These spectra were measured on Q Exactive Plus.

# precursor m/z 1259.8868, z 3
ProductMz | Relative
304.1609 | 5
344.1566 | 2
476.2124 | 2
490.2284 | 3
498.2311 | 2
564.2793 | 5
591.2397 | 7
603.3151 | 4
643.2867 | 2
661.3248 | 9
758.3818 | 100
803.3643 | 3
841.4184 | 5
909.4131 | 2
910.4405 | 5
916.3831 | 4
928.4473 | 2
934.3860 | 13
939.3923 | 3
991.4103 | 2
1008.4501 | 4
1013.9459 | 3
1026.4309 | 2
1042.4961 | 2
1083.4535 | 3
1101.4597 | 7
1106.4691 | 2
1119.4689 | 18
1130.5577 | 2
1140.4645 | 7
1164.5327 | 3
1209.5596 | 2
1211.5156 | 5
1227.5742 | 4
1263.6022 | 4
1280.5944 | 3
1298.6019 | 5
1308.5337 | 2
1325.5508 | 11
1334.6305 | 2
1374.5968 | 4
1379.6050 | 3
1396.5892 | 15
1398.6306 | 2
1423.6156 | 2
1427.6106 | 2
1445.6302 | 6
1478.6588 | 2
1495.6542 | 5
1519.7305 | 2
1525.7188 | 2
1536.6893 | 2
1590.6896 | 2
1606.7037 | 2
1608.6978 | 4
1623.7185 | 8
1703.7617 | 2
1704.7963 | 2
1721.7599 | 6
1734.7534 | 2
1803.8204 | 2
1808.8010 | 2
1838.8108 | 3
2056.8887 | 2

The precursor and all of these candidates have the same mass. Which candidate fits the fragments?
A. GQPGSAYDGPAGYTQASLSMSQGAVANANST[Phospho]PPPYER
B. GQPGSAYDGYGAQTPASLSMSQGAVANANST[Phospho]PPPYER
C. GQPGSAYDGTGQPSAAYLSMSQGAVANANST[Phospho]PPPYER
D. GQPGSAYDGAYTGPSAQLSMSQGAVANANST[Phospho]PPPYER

C.

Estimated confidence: 98%
Fragment ions: 304.1609 (y2); 564.2793 (y4); 661.3248 (y5); 758.3818 (y6); 939.3923 (y7); 1026.4309 (y8); 1140.4645 (y9); 1211.5156 (y10); 1325.5508 (y11); 1396.5892 (y12); 1495.6542 (y13); 1623.7185 (y15); 1838.8108 (y17); 2056.8887 (y19); 498.2311 (b6); 934.3860 (b10); 991.4103 (b11); 1119.4689 (b12); 1374.5968 (b15); 1445.6302 (b16); 1608.6978 (b17); 1721.7599 (b18); 1808.8010 (b19); 841.4184 (y7-H3PO4); 928.4473 (y8-H3PO4); 1042.4961 (y9-H3PO4); 1227.5742 (y11-H3PO4); 1308.5337 (y11-NH3); 1298.6019 (y12-H3PO4); 1478.6588 (y13-NH3); 1525.7188 (y15-H3PO4); 1606.7037 (y15-NH3); 803.3643 (y15-H2O^2+); 1734.7534 (y16-NH3); 643.2867 (b7-H2O); 916.3831 (b10-H2O); 1101.4597 (b12-H2O); 1427.6106 (b16-H2O); 1590.6896 (b17-H2O); 1703.7617 (b18-H2O); 344.1566 (internal GTGQ); 476.2124 (internal PGSAY); 490.2284 (internal PSAAY); 591.2397 (internal PGSAYD); 603.3151 (internal PSAAYL)